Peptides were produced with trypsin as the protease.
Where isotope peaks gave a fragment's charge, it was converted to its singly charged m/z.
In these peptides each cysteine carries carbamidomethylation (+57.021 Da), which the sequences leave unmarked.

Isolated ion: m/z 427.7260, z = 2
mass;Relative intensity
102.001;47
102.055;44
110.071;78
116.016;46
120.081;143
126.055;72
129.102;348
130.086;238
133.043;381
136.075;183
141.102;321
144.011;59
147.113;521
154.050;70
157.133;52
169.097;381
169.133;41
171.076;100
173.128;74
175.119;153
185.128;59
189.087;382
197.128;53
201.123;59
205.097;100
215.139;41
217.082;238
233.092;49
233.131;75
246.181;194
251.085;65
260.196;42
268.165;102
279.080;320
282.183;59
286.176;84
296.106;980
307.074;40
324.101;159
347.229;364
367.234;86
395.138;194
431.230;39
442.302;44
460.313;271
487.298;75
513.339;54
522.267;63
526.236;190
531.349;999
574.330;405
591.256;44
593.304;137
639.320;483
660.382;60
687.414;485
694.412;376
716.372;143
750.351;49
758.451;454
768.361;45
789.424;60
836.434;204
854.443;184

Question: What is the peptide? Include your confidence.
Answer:
1. CYALTVK, confident

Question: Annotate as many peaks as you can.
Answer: 129.102 (y1-H2O), 130.086 (y1-NH3), 133.043 (a1), 136.075 (imm Y), 147.113 (y1), 157.133 (internal AL-CO), 173.128 (internal TV-CO), 185.128 (internal AL), 197.128 (internal LT-H2O), 201.123 (internal TV), 215.139 (internal LT), 246.181 (y2), 268.165 (internal ALT-H2O), 286.176 (internal ALT), 296.106 (a2), 324.101 (b2), 347.229 (y3), 395.138 (b3), 442.302 (y4-H2O), 460.313 (y4), 513.339 (y5-H2O), 531.349 (y5), 591.256 (b5-H2O), 694.412 (y6), 854.443 (precursor)

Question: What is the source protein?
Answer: Rae1-like protein At1g80670 (LOC104219221, A0A1U7W0J7, Nicotiana sylvestris), residues 156 to 162; the same sequence is also encoded elsewhere (other genes: 3).

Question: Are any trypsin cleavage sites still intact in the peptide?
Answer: No missed cleavages.

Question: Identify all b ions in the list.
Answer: b2 and b3.